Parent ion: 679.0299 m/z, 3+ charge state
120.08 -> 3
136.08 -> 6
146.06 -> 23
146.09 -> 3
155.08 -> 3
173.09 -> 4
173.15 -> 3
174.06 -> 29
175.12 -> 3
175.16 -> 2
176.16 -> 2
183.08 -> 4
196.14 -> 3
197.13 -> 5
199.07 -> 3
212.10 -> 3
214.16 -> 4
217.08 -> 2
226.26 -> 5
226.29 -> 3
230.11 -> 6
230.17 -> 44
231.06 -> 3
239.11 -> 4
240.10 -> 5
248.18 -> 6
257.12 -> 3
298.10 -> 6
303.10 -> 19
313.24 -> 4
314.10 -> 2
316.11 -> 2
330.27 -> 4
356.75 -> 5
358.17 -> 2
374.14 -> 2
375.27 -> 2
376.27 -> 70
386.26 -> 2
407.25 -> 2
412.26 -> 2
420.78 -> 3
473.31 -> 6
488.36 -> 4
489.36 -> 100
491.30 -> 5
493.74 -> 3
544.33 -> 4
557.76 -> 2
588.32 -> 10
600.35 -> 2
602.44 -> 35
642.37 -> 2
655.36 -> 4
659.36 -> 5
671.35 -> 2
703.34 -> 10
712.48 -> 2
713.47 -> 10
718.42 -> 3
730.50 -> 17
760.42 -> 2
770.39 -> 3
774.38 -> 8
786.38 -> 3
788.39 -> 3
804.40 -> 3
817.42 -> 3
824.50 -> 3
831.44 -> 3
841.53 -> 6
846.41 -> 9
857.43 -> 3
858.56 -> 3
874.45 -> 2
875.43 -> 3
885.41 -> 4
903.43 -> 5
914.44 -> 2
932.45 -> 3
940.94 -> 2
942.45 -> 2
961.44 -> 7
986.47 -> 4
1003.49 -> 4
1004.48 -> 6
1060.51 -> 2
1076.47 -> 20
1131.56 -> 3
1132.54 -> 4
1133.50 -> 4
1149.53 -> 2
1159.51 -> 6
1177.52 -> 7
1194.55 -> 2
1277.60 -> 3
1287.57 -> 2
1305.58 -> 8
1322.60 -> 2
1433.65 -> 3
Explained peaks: 376.27 y(1)+ +K(tmt); 489.36 y(2)+ +L; 602.44 y(3)+ +I; 730.50 y(4)+ +Q; 858.56 y(5)+ +Q; 174.06 b(1)+ +(ac)-M; 303.10 b(2)+ +E; 374.14 b(3)+ +A; 846.41 b(5)+ +DK(tmt); 961.44 b(6)+ +D; 1076.47 b(7)+ +D; 1177.52 b(8)+ +T; 1305.58 b(9)+ +Q; 1433.65 b(10)+ +Q; 713.47 y(4)-NH3+; 841.53 y(5)-NH3+; 1159.51 b(8)-H2O+; 1287.57 b(9)-H2O+; 146.06 a(1)+; 1149.53 a(8)+; 199.07 DT-H2O internal; 212.10 TQ-H2O internal; 217.08 DT internal; 230.11 TQ internal; 231.06 DD internal; 257.12 QQ internal; 298.10 EAD-H2O internal; 316.11 EAD internal; 358.17 TQQ internal; 544.33 ADK(tmt) internal; 588.32 DK(tmt)D internal; 659.36 ADK(tmt)D internal; 703.34 DK(tmt)DD internal; 230.17 cleaved tag
Peptide call: (ac)-MEADK(tmt)DDTQQILK(tmt)
Confidence in the match: very high
Calculated monoisotopic mass: 2034.0709 Da
Mass error: -1.5 ppm
Source protein: N-myc-interactor (NMI, Q13287)
Precursor neutral mass: 2034.068 Da
Residues the ladder does not order: D4-K5

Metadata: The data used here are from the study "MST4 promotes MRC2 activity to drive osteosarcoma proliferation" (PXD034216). The sample analysed here came from Homo sapiens. Proteins were proteolysed with trypsin. Instrument and fragmentation method: Orbitrap Fusion, HCD.